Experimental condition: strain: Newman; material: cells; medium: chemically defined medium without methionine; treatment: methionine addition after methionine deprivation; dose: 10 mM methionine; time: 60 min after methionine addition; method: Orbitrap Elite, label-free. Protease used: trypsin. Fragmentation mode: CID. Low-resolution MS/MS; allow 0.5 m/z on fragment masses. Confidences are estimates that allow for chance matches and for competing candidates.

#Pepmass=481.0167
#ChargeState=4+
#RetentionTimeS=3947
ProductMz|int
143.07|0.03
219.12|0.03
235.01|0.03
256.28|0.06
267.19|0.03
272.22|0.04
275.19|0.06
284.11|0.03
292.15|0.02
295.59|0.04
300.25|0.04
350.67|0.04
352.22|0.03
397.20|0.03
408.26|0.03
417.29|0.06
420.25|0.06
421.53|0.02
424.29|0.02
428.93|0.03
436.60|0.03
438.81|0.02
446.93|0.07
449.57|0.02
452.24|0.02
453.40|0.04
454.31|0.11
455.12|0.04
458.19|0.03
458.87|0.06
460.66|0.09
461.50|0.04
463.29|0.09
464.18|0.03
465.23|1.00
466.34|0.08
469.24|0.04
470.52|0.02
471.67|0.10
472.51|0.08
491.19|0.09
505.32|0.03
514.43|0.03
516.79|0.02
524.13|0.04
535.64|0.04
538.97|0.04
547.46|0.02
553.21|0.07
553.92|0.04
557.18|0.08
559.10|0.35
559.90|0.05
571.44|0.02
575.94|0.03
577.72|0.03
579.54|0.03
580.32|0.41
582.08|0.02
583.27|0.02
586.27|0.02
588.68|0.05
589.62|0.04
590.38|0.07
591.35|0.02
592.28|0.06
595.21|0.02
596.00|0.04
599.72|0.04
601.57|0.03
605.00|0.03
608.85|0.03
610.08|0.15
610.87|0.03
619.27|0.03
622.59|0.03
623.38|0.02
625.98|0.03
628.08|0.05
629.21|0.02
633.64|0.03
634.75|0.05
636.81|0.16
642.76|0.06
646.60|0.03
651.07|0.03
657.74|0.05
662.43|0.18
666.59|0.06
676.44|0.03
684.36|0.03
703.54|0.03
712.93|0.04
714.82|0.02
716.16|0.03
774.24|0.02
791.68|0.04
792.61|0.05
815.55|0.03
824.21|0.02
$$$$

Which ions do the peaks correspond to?
y2 275.19, y4 491.19, y5 590.38, y14^3 559.10, b8^2 471.67, b10^2 610.08, y5 13C 591.35

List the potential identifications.
M[Oxidation]VAELERPYILVTDKK, probability 99%

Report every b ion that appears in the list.
b8 and b10.